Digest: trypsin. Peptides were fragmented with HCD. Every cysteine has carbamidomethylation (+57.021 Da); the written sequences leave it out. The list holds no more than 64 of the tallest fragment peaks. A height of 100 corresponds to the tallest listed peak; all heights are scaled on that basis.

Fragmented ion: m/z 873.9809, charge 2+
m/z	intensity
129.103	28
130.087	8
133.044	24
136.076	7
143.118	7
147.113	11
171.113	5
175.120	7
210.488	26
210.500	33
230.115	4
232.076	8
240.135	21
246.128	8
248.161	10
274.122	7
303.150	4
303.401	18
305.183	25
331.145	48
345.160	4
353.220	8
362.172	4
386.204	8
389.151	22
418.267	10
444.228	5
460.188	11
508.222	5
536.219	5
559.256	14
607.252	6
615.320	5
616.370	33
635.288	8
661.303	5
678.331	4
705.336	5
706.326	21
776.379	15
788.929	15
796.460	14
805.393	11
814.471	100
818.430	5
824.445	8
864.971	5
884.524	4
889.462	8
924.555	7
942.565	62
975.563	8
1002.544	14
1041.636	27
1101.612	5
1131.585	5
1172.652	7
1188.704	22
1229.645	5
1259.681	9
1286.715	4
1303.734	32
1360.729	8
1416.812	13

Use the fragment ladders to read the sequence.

The neutral mass of the precursor (m/z 873.9809, 2+) is 1745.947 Da.

y ladder from the C-terminus, baseline water + proton = 19.018:
y1 147.113: +128.095 = K
y2 248.161: +101.048 = T
y3 305.183: +57.022 = G
y4 418.267: +113.084 = L/I
y6 616.370: +198.103 = a gap, perhaps P + T
y8 814.471: +198.101 = a gap, perhaps P + T
y9 942.565: +128.094 = K
y10 1041.636: +99.071 = V
y11 1188.704: +147.068 = F
y12 1303.734: +115.030 = D
y13 1416.812: +113.078 = L/I
End of the y ladder to MH+: 330.14 = an unassigned stretch

Stepping through the b ions from the N-terminus, beginning from a proton (1.007):
b2 171.113: +170.106 = a gap, perhaps A + V, or G + L/I
b3 331.145: +160.032 = C(+57.02)
b4 444.228: +113.083 = L/I
b5 559.256: +115.028 = D
b6 706.326: +147.070 = F
b7 805.393: +99.067 = V
b? 1131.585: +326.192 = an unassigned stretch

Putting the steps together: (170.106 Da)CLDFVK(198.101 Da)(198.103 Da)LGTK. This is not a full sequence. Mass does not tell L from I, so L stands for either.

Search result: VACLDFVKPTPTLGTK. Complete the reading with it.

VA weighs 170.106, for the gap of 170.106.
PT weighs 198.100, for the gap of 198.101.
PT weighs 198.100, for the gap of 198.103.
The whole peptide comes to 1745.939 Da, against 1745.947 measured.

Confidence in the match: 99%
Peaks accounted for: 147.11 y1; 248.16 y2; 305.18 y3; 418.27 y4; 616.37 y6; 814.47 y8; 942.57 y9; 1041.64 y10; 1188.70 y11; 1303.73 y12; 1416.81 y13; 788.93 y14++; 824.45 y15++; 171.11 b2; 331.15 b3; 444.23 b4; 559.26 b5; 706.33 b6; 805.39 b7; 1131.59 b10; 129.10 y1-H2O; 130.09 y1-NH3; 796.46 y8-H2O; 924.56 y9-H2O; 1286.72 y12-NH3; 143.12 a2; 303.15 a3; 678.33 a6; 864.97 p-H2O++; 232.08 internal-AC; 246.13 internal-CL-CO; 274.12 internal-CL; 345.16 internal-ACL; 362.17 internal-DFV; 389.15 internal-CLD; 460.19 internal-ACLD; 536.22 internal-CLDF; 133.04 immonium C(cam)